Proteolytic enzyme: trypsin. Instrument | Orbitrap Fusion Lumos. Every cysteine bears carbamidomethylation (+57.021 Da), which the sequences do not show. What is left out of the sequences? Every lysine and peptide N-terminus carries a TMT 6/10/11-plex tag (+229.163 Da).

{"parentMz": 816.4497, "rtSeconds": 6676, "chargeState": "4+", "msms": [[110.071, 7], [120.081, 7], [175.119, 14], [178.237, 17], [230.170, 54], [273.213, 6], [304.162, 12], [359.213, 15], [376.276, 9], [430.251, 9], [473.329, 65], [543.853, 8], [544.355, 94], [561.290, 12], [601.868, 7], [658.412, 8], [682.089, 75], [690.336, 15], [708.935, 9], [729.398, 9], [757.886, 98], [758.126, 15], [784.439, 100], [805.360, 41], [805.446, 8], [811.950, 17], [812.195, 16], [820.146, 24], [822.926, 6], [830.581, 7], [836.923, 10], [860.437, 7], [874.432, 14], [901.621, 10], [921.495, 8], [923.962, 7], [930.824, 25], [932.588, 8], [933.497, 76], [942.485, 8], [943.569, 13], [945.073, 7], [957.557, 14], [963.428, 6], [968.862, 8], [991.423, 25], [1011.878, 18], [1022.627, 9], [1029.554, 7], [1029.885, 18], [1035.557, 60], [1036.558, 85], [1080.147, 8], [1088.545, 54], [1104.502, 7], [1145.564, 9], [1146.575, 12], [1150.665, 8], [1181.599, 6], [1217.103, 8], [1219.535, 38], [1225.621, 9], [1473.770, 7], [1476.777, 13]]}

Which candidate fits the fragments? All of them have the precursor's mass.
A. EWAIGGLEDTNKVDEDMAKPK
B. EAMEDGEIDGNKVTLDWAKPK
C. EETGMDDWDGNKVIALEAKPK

Answer B: EAMEDGEIDGNKVTLDWAKPK. Count the b and y ions that match: 9 for A, 27 for B and 9 for C.

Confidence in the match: firm
Identified fragments:
m/z 230.170: intact tag
m/z 359.213: b1
m/z 376.276: y1
m/z 430.251: b2
m/z 473.329: y2
m/z 544.355: y5++
m/z 561.290: b3
m/z 601.868: y6++
m/z 658.412: y7++
m/z 682.089: y12+++
m/z 690.336: b4
m/z 708.935: y8++
m/z 758.126: y14+++
m/z 805.360: b5
m/z 811.950: precursor-H2O++++
m/z 812.195: precursor-NH3++++
m/z 820.146: y16+++
m/z 830.581: y3
m/z 874.432: b12++
m/z 901.621: y4
m/z 923.962: b13++
m/z 930.824: b19+++
m/z 963.428: a7
m/z 968.862: y20+++
m/z 991.423: b7
m/z 1022.627: y12++
m/z 1080.147: y13++
m/z 1088.545: b16++
m/z 1104.502: b8
m/z 1217.103: b18++
m/z 1219.535: b9